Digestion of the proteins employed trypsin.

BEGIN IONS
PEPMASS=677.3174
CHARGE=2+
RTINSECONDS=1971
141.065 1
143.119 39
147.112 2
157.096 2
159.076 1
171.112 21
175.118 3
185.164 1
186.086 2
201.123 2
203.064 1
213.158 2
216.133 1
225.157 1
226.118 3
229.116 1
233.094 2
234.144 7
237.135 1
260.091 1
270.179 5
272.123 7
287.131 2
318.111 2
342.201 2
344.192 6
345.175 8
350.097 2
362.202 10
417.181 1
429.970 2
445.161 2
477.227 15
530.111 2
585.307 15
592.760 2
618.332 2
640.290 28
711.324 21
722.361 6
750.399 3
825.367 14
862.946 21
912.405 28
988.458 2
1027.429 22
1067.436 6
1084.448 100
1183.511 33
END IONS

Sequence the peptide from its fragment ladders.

The uncharged mass of the precursor at m/z 677.3174 (2+) is 1352.620 Da.

y-ion ladder, read starting at the C-terminus, from H2O plus a proton (19.018):
y1 147.112: +128.094 = K
y2 234.144: +87.032 = S
y3 362.202: +128.058 = Q
y4 477.227: +115.025 = D
y5 640.290: +163.063 = Y
y6 711.324: +71.034 = A
y7 825.367: +114.043 = N
y8 912.405: +87.038 = S
y9 1027.429: +115.024 = D
y10 1084.448: +57.019 = G
y11 1183.511: +99.063 = V
What remains between the final y ion and the whole peptide (MH+)? 170.12 = possibly A + V, or G + L/I (order not shown)

We read the b series from the N-terminus, starting from a proton (1.007):
b2 171.112: +170.105 = possibly A + V, or G + L/I (order not shown)
b3 270.179: +99.067 = V

Combined: [170.105]VGDSNAYDQSK. These steps give only the mass of each gap.

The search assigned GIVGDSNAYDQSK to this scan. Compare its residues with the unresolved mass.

170.105: GI, 170.106 by calculation
Calculated mass 1352.621 Da; observed 1352.620 Da.

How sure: 0.99
Peak labels: 143.12 a2, 147.11 y1, 157.10 internal VG, 171.11 b2, 185.16 internal IV-28, 186.09 internal NA, 203.06 internal DS, 213.16 internal IV, 216.13 y2-18, 234.14 y2, 270.18 b3, 272.12 internal VGD, 344.19 y3-18, 345.18 y3-17, 362.20 y3, 477.23 y4, 640.29 y5, 711.32 y6, 825.37 y7, 912.41 y8, 1027.43 y9, 1067.44 y10-17, 1084.45 y10, 1183.51 y11